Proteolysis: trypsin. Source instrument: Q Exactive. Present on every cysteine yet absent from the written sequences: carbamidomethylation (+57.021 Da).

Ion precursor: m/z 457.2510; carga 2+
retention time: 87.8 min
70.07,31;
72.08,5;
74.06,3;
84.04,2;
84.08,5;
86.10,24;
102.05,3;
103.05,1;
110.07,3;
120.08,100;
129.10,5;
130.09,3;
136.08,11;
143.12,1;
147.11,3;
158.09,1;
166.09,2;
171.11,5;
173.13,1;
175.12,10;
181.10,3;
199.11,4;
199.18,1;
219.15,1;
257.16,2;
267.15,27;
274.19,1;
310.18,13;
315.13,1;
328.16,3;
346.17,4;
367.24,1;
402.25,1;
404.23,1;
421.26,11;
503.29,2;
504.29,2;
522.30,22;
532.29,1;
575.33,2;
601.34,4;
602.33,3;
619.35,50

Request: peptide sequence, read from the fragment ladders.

The neutral mass calculated from the precursor m/z 457.2510 and charge 2+ is 912.487 Da.

y ladder, starting at 19.018 for water plus a proton, read from the C-terminus:
y1 175.12: +156.10 = R
y2 274.19: +99.07 = V
y3 421.26: +147.07 = F
y4 522.30: +101.04 = T
y5 619.35: +97.05 = P
Step from the last y ion to MH+: 294.14 = possibly F + F

These singly charged ions give only part of the sequence: [294.14 Da]PTFVR.

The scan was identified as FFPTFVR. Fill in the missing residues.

The gap of 294.14 is FF, calculated 294.137.
Peptide mass: 912.486 Da (calculated).

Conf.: 0.99
Peak assignments:
mz,ion
70.07,immonium P
72.08,immonium V
74.06,immonium T
120.08,immonium F
158.09,y1-NH3
171.11,PT-CO internal
175.12,y1
181.10,PT-H2O internal
199.11,PT internal
257.16,y2-NH3
267.15,a2
274.19,y2
310.18,y5++
328.16,FPT-H2O internal
346.17,FPT internal
404.23,y3-NH3
421.26,y3
504.29,y4-H2O
522.30,y4
601.34,y5-H2O
602.33,y5-NH3
619.35,y5